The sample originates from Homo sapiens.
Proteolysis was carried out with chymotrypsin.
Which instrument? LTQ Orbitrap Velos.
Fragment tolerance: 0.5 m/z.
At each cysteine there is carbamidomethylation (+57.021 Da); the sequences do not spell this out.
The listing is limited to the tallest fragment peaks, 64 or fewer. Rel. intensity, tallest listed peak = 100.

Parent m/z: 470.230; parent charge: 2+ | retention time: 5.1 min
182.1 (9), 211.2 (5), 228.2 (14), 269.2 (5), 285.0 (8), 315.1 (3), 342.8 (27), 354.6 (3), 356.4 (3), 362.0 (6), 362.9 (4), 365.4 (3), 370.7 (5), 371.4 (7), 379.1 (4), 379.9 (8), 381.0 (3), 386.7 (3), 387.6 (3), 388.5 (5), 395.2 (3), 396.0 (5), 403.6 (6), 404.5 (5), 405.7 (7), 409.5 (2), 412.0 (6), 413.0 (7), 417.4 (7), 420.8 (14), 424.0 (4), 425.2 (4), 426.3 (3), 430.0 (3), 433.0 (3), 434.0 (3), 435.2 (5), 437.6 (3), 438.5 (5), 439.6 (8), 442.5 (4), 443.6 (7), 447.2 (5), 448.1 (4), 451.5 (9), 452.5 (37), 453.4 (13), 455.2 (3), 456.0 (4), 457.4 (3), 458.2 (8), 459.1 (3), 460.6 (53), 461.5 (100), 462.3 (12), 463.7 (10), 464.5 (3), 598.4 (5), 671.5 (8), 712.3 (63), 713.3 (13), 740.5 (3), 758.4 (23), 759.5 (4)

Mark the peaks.
- 182.1: y1
- 269.2: y2
- 598.4: y5
- 712.3: y6
- 420.8: y7^2
- 228.2: b2
- 758.4: b7
- 379.9: b7^2
- 211.2: b2-NH3
- 740.5: b7-H2O
- 461.5: precursor-H2O^2
- 713.3: y6 iso1
- 759.5: b7 iso1

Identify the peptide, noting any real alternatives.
{"VQNKNSSY": 0.99}

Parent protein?
Tubulin beta-4B chain (TUBB4B, P68371), residues 333 to 340 (other genes whose proteins hold it: 3).

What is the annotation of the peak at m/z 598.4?
The ion y5 accounts for m/z 598.4: the last 5 residues (KNSSY), charge 1+.

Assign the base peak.
What appears at m/z 461.5 is precursor-H2O^2, namely the whole peptide after loss of water.

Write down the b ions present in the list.
b2 and b7.